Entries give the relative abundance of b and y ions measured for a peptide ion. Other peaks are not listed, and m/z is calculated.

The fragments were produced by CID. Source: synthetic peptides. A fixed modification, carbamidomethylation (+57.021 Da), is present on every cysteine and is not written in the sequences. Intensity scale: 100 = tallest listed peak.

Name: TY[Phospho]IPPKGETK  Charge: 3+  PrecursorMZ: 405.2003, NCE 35
> 147.113 3 y1,
> 248.160 37 y2,
> 330.190 6 y6^2,
> 345.085 46 b2,
> 377.203 9 y3,
> 378.716 100 y7^2,
> 390.688 13 b6^2,
> 419.199 1 b7^2,
> 434.225 22 y4,
> 435.258 33 y8^2,
> 458.169 35 b3,
> 483.720 38 b8^2,
> 534.244 3 b9^2,
> 555.221 12 b4,
> 556.773 19 y9^2,
> 562.320 6 y5,
> 652.274 5 b5,
> 659.372 10 y6,
> 756.425 8 y7

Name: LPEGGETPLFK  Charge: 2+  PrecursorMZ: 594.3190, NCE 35
> 211.144 2 b2,
> 294.181 2 y2,
> 340.187 3 b3,
> 504.318 7 y4,
> 537.777 100 y10^2,
> 583.272 3 b6,
> 605.366 5 y5,
> 684.320 2 b7,
> 734.408 2 y6,
> 791.430 4 y7,
> 848.451 21 y8,
> 894.457 3 b9,
> 977.494 15 y9,
> 1041.525 3 b10,
> 1074.547 2 y10

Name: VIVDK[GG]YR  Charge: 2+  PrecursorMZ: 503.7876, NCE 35
> 175.119 2 y1,
> 213.160 31 b2,
> 312.228 6 b3,
> 338.182 10 y2,
> 397.711 25 y5^2,
> 427.255 4 b4,
> 454.253 6 y6^2,
> 580.320 8 y3,
> 669.393 6 b5,
> 695.347 30 y4,
> 794.416 100 y5,
> 832.456 4 b6,
> 907.500 2 y6

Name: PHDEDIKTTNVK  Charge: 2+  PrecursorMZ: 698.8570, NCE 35
> 235.119 24 b2,
> 350.146 6 b3,
> 360.224 3 y3,
> 461.272 17 y4,
> 479.188 6 b4,
> 524.288 1 y9^2,
> 562.320 18 y5,
> 576.270 10 b10^2,
> 581.801 7 y10^2,
> 594.215 21 b5,
> 625.804 15 b11^2,
> 650.331 42 y11^2,
> 690.414 100 y6,
> 707.299 14 b6,
> 803.499 31 y7,
> 835.394 10 b7,
> 918.525 15 y8,
> 936.442 6 b8,
> 1037.490 3 b9,
> 1047.568 17 y9,
> 1151.533 4 b10,
> 1162.595 45 y10,
> 1250.601 3 b11